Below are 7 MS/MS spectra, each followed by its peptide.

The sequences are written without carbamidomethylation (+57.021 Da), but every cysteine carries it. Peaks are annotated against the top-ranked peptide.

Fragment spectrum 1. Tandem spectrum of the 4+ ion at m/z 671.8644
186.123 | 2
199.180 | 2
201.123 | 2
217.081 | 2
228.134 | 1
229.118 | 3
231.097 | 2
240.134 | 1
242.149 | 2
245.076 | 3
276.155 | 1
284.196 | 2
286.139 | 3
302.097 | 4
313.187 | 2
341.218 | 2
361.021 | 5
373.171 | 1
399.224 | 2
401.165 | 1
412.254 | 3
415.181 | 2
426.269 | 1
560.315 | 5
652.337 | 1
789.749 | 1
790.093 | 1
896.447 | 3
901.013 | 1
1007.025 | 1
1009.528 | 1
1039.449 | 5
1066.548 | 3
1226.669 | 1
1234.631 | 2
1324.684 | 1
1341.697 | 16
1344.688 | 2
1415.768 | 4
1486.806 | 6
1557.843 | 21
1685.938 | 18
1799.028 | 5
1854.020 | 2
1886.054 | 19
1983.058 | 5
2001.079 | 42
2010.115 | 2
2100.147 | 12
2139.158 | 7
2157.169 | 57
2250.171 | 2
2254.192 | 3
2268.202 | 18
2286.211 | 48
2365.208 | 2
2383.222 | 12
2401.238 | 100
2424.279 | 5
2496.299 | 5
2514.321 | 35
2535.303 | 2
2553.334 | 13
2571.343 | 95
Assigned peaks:
- y(2), 276.16
- y(4), 560.32
- y(11), 1415.77
- y(12), 1486.81
- y(13), 1557.84
- y(14), 1685.94
- y(15), 1799.03
- y(16), 1886.05
- y(17), 2001.08
- y(18), 2100.15
- y(19), 2157.17
- y(20), 2286.21
- y(21), 2401.24
- y(22), 2514.32
- y(23), 2571.34
- b(3), 284.20
- b(4), 399.22
- y(17)-18, 1983.06
- y(19)-18, 2139.16
- y(20)-18, 2268.20
- y(21)-18, 2383.22
- y(22)-18, 2496.30
- y(23)-18, 2553.33
- int(SL), 201.12
- int(DE-28), 217.08
- int(LD), 229.12
- int(IQ), 242.15
- int(DE), 245.08
- int(GLD), 286.14
- int(DEG), 302.10
- int(AIQ), 313.19
- int(DEGV), 401.17
- int(GLDE), 415.18
Call: LGLDEGVDSLKAAIQSRQKDRQKE (very high)
Mods: none
Theoretical neutral mass: 2683.4253 Da
Backbone bonds with an ion: 15 of 23
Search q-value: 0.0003
Observed mass: 2683.428 Da

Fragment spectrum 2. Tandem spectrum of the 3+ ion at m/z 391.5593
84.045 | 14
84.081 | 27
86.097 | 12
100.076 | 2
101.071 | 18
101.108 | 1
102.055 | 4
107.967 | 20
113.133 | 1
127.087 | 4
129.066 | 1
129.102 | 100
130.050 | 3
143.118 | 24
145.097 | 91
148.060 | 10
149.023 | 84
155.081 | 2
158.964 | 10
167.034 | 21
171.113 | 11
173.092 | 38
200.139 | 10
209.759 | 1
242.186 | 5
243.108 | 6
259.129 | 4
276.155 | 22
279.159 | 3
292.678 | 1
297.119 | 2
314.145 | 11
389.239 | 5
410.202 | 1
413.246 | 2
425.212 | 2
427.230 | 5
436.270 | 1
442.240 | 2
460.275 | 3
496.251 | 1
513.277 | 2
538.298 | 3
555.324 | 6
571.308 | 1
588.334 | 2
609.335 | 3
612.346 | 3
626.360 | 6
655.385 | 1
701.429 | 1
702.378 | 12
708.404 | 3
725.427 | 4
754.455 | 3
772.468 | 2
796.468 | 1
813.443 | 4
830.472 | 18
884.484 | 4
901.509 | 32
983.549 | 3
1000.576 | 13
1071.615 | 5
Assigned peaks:
- y(1), 148.06
- y(2), 276.16
- y(3), 389.24
- y(4), 460.28
- y(5), 588.33
- y(6), 702.38
- y(7), 830.47
- y(8), 901.51
- y(9), 1000.58
- y(10), 1071.62
- b(2), 173.09
- y(1)-18, 130.05
- y(2)-17, 259.13
- y(5)-17, 571.31
- y(7)-17, 813.44
- y(8)-17, 884.48
- y(9)-17, 983.55
- b(2)-18, 155.08
- a(2), 145.10
- int(NQA), 314.15
- int(NQAL), 427.23
- int(AKNQ), 442.24
- Imm-E-18, 84.05
- Imm-K-17, 84.08
- Imm-L/I, 86.10
- Imm-Q, 101.07
- Imm-K, 101.11
- Imm-E, 102.06
Call: TAVAKNQALKE (very high)
Mods: none
Theoretical neutral mass: 1171.6561 Da
Backbone bonds with an ion: 10 of 10
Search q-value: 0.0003
Observed mass: 1171.656 Da

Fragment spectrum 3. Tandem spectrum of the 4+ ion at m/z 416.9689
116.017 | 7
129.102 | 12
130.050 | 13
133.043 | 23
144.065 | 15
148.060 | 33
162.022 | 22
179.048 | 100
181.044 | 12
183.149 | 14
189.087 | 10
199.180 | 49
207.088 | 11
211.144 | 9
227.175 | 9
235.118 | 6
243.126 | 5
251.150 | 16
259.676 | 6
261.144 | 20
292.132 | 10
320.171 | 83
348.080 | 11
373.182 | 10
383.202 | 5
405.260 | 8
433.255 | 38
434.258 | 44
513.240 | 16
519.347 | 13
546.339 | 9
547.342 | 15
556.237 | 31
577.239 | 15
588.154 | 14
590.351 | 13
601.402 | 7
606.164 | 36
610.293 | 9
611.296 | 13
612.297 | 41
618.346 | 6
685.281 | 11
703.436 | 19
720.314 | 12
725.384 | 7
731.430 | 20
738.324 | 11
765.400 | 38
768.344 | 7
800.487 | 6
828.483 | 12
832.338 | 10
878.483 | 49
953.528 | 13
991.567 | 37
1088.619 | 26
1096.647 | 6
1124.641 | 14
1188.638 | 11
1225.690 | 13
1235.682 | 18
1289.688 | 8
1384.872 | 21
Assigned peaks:
- y(1), 148.06
- y(2), 261.14
- y(6), 765.40
- y(6)^2+, 383.20
- y(7), 878.48
- y(8), 991.57
- y(9), 1088.62
- b(3), 373.18
- b(5), 577.24
- y(1)-18, 130.05
- b(5)-64, 513.24
- b(6)-64, 610.29
- a(2), 189.09
Call: DTRM[Oxidation]GPLINRPHLE (very high)
Mods: oxidation on M4
Theoretical neutral mass: 1663.8464 Da
Backbone bonds with an ion: 7 of 13
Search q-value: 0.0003
Observed mass: 1663.846 Da

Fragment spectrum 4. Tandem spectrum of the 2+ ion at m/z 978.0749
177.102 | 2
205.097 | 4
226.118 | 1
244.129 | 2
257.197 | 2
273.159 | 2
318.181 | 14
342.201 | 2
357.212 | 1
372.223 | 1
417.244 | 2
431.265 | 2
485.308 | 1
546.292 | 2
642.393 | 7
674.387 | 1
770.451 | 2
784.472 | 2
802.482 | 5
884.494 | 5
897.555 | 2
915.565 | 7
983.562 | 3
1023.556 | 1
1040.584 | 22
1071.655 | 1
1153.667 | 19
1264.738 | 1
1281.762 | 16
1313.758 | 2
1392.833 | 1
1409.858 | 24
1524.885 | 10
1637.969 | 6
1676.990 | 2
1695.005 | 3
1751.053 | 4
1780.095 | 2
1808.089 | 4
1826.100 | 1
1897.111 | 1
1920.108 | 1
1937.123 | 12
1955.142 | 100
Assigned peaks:
- y(3), 417.24
- y(5), 642.39
- y(6), 770.45
- y(7), 884.49
- y(8), 983.56
- y(9), 1040.58
- y(10), 1153.67
- y(11), 1281.76
- y(12), 1409.86
- y(13), 1524.89
- y(14), 1637.97
- y(15), 1751.05
- b(2), 205.10
- b(3), 318.18
- b(4), 431.27
- b(5), 546.29
- b(6), 674.39
- b(7), 802.48
- b(8), 915.57
- b(10), 1071.66
- b(12), 1313.76
- b(15), 1695.01
- b(16), 1808.09
- y(9)-17, 1023.56
- y(11)-17, 1264.74
- y(12)-17, 1392.83
- b(7)-18, 784.47
- b(8)-18, 897.56
- b(15)-18, 1676.99
- a(2), 177.10
- a(16), 1780.10
- precursor, 1955.14
- int(QP), 226.12
- int(DK), 244.13
- int(KK), 257.20
- int(LLD), 342.20
- int(LDK), 357.21
- int(DKK), 372.22
- int(LDKK), 485.31
Call: GFLLDKKIGVNQPKRIE (very high)
Mods: none
Theoretical neutral mass: 1954.1364 Da
Backbone bonds with an ion: 14 of 16
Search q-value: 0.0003
Observed mass: 1954.135 Da

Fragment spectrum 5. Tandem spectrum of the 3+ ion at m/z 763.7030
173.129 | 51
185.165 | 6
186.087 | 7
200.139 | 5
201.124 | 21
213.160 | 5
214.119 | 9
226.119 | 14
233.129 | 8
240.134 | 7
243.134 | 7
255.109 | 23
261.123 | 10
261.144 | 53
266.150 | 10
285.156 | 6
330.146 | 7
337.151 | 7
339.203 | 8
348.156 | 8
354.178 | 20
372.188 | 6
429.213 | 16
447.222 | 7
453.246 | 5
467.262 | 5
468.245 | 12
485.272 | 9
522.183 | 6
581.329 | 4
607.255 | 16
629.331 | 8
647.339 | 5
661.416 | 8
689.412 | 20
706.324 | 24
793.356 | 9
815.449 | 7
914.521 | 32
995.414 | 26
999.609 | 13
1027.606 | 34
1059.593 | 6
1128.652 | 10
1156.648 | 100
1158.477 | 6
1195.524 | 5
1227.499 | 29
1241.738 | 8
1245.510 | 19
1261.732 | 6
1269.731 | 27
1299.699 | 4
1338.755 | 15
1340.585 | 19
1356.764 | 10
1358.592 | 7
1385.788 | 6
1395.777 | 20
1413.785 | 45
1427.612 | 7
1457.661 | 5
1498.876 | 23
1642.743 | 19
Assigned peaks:
- y(2), 261.14
- b(2), 201.12
- b(6), 647.34
- b(11), 1195.52
- b(12), 1358.59
- y(2)-18, 243.13
- b(6)-18, 629.33
- b(12)-18, 1340.59
- b(13)-18, 1427.61
- a(2), 173.13
- int(VNA), 285.16
- int(PYS-18), 330.15
- int(PYS), 348.16
- int(VNAS), 372.19
- int(VPYS), 447.22
- int(PYSVC), 607.26
- int(PYSVCV), 706.32
Call: TVPYSVCVSSDYSIVNASVLE (high)
Mods: only the fixed ones
Theoretical neutral mass: 2288.0882 Da
Backbone bonds with an ion: 5 of 20
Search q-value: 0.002
Observed mass: 2288.087 Da

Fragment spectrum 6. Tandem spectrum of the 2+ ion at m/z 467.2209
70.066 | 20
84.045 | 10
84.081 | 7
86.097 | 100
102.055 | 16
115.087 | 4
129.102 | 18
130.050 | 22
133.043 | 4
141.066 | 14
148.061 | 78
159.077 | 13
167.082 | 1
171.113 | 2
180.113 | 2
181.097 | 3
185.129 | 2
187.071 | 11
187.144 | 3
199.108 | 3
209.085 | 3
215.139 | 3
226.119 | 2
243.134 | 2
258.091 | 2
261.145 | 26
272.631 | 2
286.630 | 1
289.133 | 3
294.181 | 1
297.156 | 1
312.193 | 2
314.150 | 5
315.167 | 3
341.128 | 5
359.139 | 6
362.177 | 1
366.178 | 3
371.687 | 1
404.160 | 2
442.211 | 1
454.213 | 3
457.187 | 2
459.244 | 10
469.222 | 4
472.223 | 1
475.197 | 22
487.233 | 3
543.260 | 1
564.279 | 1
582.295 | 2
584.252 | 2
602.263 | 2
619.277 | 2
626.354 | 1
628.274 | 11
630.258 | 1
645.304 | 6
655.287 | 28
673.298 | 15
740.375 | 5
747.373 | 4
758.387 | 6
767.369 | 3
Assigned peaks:
- y(1), 148.06
- y(2), 261.15
- y(4), 459.24
- y(5), 619.28
- y(6), 747.37
- b(2), 187.07
- b(3), 315.17
- b(4), 475.20
- b(5)^2+, 286.63
- b(6), 673.30
- y(1)-18, 130.05
- y(2)-18, 243.13
- b(3)-18, 297.16
- b(4)-18, 457.19
- b(6)-18, 655.29
- a(2), 159.08
- a(6), 645.30
- int(PT-28), 171.11
- int(PT-18), 181.10
- int(TL-28), 187.14
- int(PT), 199.11
- int(TL), 215.14
- int(CP), 258.09
- int(KC), 289.13
- int(PTL-18), 294.18
- int(PTL), 312.19
- int(CPT-18), 341.13
- int(CPT), 359.14
- int(DKC), 404.16
- int(CPTL), 472.22
- int(KCPT), 487.23
- Imm-P, 70.07
- Imm-E-18, 84.05
- Imm-K-17, 84.08
- Imm-L/I, 86.10
- Imm-E, 102.06
- Imm-C(cam), 133.04
Call: ADKCPTLE (very high)
Mods: only the fixed ones
Theoretical neutral mass: 932.4273 Da
Backbone bonds with an ion: 6 of 7
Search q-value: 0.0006
Observed mass: 932.427 Da

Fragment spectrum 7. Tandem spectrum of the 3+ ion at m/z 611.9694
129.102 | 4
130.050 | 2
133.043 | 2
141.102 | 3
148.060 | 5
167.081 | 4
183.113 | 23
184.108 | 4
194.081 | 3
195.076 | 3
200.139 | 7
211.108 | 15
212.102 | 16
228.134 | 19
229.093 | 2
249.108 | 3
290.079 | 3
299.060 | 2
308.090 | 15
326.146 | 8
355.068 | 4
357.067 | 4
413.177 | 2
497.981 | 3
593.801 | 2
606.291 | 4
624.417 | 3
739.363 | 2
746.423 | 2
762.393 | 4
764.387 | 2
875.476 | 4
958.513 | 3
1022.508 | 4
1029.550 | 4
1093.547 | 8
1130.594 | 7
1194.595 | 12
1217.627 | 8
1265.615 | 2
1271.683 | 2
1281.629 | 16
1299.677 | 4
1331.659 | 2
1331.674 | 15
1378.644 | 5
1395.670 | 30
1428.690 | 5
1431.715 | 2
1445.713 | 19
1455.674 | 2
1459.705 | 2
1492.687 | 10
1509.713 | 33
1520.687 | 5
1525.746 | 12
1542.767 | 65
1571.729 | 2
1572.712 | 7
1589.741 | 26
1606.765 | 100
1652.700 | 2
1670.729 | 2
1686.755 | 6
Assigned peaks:
- y(1), 148.06
- y(2), 308.09
- y(5), 606.29
- y(6), 762.39
- y(7), 875.48
- y(8), 1022.51
- y(9), 1093.55
- y(10), 1194.60
- y(11), 1281.63
- y(12), 1395.67
- y(13), 1509.71
- y(14), 1606.77
- b(2), 228.13
- y(1)-18, 130.05
- y(2)-18, 290.08
- y(8)-64, 958.51
- y(9)-64, 1029.55
- y(10)-64, 1130.59
- y(11)-64, 1217.63
- y(12)-64, 1331.67
- y(12)-17, 1378.64
- y(13)-64, 1445.71
- y(13)-17, 1492.69
- y(14)-64, 1542.77
- y(14)-17, 1589.74
- b(2)-17, 211.11
- a(2), 200.14
- int(NP-28), 184.11
- int(NP), 212.10
- int(NN), 229.09
- int(NPN), 326.15
- int(PNNS), 413.18
- Imm-C(cam), 133.04
Call: LNPNNSTAM[Oxidation]LRKGICE (very high)
Mods: oxidation on M9
Theoretical neutral mass: 1832.8873 Da
Backbone bonds with an ion: 12 of 15
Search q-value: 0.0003
Observed mass: 1832.886 Da

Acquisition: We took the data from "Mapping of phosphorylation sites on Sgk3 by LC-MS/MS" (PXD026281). Organism of origin: Homo sapiens. Experimental condition: strain: HEK 293T cells (expression host); material: purified recombinant Sgk3 protein; extract: GluC digest. Proteins were subjected to digestion with Glu-C. Measured on Q Exactive. The software merged each recognised isotope cluster into one peak at charge 1.